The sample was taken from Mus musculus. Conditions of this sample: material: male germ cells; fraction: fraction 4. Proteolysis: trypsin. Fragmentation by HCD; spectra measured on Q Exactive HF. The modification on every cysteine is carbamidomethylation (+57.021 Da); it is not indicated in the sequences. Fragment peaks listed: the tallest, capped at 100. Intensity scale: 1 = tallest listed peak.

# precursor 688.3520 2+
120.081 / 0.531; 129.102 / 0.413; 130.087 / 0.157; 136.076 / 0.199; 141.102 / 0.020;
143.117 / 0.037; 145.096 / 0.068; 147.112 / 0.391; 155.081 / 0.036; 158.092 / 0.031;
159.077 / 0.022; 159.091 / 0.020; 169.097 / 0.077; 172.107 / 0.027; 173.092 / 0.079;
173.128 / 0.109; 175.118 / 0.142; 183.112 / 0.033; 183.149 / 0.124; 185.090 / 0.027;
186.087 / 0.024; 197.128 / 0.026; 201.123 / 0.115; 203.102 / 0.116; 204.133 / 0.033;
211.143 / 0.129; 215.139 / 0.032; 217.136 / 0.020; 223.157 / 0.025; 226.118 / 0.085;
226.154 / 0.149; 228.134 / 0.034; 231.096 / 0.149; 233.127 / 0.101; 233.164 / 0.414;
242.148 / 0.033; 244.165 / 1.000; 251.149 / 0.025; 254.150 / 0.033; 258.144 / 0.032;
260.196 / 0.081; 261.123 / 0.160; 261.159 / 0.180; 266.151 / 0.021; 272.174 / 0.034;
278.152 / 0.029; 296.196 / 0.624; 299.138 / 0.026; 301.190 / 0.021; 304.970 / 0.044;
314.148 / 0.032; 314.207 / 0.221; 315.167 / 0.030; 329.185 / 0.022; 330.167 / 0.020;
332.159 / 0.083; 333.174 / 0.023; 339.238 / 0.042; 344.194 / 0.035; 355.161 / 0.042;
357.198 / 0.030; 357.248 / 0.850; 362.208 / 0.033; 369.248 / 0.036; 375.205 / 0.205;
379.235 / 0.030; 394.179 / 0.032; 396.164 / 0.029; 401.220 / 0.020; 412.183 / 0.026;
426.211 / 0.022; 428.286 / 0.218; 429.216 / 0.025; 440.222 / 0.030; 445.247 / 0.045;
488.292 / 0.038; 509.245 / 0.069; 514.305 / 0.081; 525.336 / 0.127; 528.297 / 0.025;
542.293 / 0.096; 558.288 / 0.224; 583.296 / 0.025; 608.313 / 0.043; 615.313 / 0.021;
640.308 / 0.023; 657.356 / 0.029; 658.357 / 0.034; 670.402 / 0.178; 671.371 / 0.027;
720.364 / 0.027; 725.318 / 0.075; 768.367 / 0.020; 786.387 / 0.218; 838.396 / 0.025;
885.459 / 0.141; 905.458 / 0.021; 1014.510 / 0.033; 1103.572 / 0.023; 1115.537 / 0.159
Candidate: FLTEVGNSHIMK
Conf.: high
Lower-ranked matches: -
Modified residues: none
Molecular formula: C61H98N16O18S
Bonds covered: 7 of 11
Source protein: Dual E2 ubiquitin-conjugating enzyme/E3 ubiquitin-protein ligase BIRC6 (Birc6, O88738)
Protein's organism: Mus musculus
Order not fixed by the main ion series: F1-L2, G6-S8, H9-I10
Fragment assignments: 120.081 = F immonium, 129.102 = y1-H2O+, 130.087 = y1-NH3+, 147.112 = y1+, 233.164 = a2+, 261.123 = y2-NH3+, 261.159 = b2+, 278.152 = y2+, 330.167 = internal-TEV, 344.194 = b3-H2O+, 362.208 = b3+, 396.164 = internal-GNSH, 528.297 = y4+, 558.288 = y10++, 615.313 = b11++, 768.367 = y7-H2O+, 786.387 = y7+, 885.459 = y8+, 1014.510 = y9+, 1115.537 = y10+